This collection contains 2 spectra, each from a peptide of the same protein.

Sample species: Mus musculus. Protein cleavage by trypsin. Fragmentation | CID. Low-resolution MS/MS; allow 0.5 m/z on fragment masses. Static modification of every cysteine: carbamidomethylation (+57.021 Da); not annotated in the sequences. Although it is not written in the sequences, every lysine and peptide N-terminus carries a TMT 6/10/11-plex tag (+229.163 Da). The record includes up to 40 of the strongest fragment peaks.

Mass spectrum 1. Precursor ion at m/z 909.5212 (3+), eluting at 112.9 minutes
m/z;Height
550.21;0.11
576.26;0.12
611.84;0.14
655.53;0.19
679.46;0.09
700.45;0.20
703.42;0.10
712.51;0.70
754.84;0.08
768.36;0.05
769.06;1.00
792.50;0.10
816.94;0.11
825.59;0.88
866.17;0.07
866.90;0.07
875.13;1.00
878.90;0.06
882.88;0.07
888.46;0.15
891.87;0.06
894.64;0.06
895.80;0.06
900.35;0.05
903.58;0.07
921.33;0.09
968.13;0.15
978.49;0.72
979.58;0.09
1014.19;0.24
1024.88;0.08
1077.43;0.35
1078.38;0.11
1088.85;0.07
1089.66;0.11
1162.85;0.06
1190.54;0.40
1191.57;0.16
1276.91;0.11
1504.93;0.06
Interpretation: KIPPGAEASNILVGELEFLDR, probability 0.99
What each peak is: 550.21 y4 | 576.26 b7++ | 611.84 b8++ | 655.53 b9++ | 679.46 y5 | 700.45 b2 | 703.42 b10-H2O++ | 712.51 b10++ | 769.06 b11++ | 792.50 y6 | 816.94 b12-NH3++ or b12-H2O++ | 825.59 b12++ | 866.17 b13-H2O++ | 875.13 b13++ | 888.46 y16++ | 894.64 b4 | 921.33 y7 | 968.13 b15++ | 978.49 y8 | 979.58 y8 isotope | 1014.19 y19++ | 1024.88 b16++ | 1077.43 y9 | 1078.38 y9 isotope | 1162.85 b18++ | 1190.54 y10 | 1191.57 y10 isotope | 1276.91 b20++ | 1504.93 y13

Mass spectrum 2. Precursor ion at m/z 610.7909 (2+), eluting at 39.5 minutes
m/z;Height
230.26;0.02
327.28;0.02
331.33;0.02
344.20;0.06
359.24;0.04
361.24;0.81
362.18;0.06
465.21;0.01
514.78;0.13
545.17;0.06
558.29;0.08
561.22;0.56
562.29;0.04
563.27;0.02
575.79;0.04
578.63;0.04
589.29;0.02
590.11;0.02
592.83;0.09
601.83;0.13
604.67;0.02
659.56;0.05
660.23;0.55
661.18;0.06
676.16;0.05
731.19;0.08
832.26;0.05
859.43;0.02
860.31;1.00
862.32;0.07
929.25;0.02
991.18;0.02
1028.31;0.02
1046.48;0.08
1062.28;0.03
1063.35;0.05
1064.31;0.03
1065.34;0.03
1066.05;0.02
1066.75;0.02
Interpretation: EGEDAEWR, probability 0.99
What each peak is: 331.33 a1 | 344.20 y2-NH3 | 359.24 b1 | 361.24 y2 | 362.18 y2 isotope | 545.17 b3 | 561.22 y4 | 562.29 y4 isotope | 601.83 parent-H2O++ | 660.23 b4 | 661.18 b4 isotope | 676.16 y5 | 731.19 b5 | 832.26 a6 | 860.31 b6 | 862.32 y7 | 1028.31 b7-H2O | 1046.48 b7

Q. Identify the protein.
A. Sodium-driven chloride bicarbonate exchanger (Slc4a10, Q5DTL9).

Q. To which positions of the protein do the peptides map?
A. EGEDAEWR (128-135), KIPPGAEASNILVGELEFLDR (324-344).

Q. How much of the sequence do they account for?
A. 29 of 1118 residues covered (3%).